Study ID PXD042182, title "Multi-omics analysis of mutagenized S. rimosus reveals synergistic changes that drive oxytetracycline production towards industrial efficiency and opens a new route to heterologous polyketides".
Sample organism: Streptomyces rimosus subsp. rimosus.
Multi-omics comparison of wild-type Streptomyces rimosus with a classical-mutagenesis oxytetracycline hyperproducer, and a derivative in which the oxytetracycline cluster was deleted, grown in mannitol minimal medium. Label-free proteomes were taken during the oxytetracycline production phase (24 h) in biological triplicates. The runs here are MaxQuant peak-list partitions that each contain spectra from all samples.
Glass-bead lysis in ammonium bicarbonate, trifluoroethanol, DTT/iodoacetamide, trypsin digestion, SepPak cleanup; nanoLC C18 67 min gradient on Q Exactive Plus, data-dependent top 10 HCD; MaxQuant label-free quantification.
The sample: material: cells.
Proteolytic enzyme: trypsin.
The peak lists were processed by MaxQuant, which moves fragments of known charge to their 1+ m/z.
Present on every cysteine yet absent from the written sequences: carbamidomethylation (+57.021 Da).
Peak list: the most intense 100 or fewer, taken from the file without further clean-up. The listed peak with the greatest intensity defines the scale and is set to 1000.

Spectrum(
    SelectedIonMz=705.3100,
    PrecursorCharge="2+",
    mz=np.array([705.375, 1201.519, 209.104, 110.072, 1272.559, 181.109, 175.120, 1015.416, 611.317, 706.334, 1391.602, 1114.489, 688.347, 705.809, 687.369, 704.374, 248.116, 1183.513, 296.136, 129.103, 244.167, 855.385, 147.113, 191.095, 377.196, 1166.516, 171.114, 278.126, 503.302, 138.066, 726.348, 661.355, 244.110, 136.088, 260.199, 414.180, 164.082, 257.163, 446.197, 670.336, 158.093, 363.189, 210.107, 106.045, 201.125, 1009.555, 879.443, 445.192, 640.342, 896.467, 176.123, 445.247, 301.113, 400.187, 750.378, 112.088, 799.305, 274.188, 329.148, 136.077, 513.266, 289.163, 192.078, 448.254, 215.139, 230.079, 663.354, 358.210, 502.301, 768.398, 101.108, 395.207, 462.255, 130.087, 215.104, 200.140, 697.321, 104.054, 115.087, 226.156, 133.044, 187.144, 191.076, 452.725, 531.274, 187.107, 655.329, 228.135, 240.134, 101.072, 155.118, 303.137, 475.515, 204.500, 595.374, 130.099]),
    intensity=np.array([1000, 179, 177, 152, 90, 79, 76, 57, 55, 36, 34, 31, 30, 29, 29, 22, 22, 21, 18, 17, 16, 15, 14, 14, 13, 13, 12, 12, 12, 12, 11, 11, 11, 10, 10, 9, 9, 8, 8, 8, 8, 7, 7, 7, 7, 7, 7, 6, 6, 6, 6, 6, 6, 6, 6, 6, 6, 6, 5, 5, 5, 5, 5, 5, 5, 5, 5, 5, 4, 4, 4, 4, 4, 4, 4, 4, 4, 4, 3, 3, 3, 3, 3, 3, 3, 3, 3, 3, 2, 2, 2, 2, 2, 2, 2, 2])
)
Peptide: HASVCEDYSSVR
How sure: firm, 99%
Mods: only the fixed ones
Molecular formula: C57H88N18O22S
Precursor error: +0.9 ppm
Intensity explained: 40%
Cleavages seen: 10 of 11
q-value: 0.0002
From protein: Cocaine esterase (cocE2, A0ABY3YVW6)
Location: 224-235
Organism: Streptomyces rimosus
Precursor neutral mass: 1408.605 Da
Order not shown by the fragments: none
Assignments: y_1 175.120; y_2 274.188; y_4 448.254; y_5 611.317; y_6 726.348; y_7 855.385; y_8 1015.416; y_9 1114.489; y_10 1201.519; y_11 1272.559; b_2 209.104; b_3 296.136; b_4 395.207; b_7 799.305; y_1-17 158.093; y_2-17 257.163; y_10-18 1183.513; b_2-18 191.095; b_3-18 278.126; b_4-18 377.196; a_2 181.109; int SV 187.107; H immonium 110.072; R-17 immonium 112.088; C(cam) immonium 133.044; Y immonium 136.077; y_1 13C 176.123; b_2 13C 210.107